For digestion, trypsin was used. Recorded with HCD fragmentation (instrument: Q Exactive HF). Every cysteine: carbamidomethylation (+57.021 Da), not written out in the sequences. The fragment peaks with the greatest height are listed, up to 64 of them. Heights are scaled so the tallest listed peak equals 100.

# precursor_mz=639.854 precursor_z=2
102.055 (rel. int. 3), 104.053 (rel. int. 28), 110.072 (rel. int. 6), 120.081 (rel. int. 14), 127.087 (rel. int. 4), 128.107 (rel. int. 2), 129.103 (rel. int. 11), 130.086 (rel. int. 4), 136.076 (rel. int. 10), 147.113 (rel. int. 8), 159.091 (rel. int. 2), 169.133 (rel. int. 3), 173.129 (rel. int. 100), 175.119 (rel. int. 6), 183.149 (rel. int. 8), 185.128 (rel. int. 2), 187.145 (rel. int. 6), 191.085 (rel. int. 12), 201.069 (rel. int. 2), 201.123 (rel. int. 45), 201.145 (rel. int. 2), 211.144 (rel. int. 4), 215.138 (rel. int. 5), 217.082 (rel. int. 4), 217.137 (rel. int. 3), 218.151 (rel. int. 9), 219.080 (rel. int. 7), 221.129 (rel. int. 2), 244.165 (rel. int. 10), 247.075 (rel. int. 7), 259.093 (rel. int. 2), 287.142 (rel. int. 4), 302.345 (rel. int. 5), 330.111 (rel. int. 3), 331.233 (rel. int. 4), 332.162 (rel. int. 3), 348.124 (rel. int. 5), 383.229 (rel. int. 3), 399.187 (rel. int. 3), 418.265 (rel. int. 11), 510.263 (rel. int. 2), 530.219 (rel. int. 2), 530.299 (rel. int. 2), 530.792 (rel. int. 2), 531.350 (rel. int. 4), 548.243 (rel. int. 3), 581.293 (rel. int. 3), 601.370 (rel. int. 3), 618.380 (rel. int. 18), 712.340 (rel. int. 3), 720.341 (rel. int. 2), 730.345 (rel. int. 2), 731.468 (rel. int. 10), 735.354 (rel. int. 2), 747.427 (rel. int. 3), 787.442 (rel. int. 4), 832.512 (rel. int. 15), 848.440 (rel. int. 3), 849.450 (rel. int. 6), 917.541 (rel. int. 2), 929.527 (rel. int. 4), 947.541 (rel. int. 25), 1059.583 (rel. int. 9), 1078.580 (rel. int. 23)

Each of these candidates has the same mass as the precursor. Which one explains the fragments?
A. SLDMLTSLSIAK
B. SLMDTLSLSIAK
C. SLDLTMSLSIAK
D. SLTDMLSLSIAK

B, sequence SLMDTLSLSIAK.

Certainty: high, 99%
Assignments: {"imm(M)": 104.05, "y1-H2O": 129.10, "y1-NH3": 130.09, "y1": 147.11, "a2": 173.13, "internal-IA": 185.13, "internal-TL-CO": 187.15, "b2": 201.12, "internal-TL": 215.14, "internal-DT": 217.08, "y2": 218.15, "internal-MD-CO": 219.08, "internal-MD": 247.08, "internal-MDT-H2O": 330.11, "y3": 331.23, "b3": 332.16, "internal-MDT": 348.12, "y4": 418.27, "y10-H2O²⁺": 530.79, "y5": 531.35, "b5": 548.24, "y6": 618.38, "b7-H2O": 730.35, "y7": 731.47, "y8": 832.51, "y9-H2O": 929.53, "y9": 947.54, "y10": 1078.58}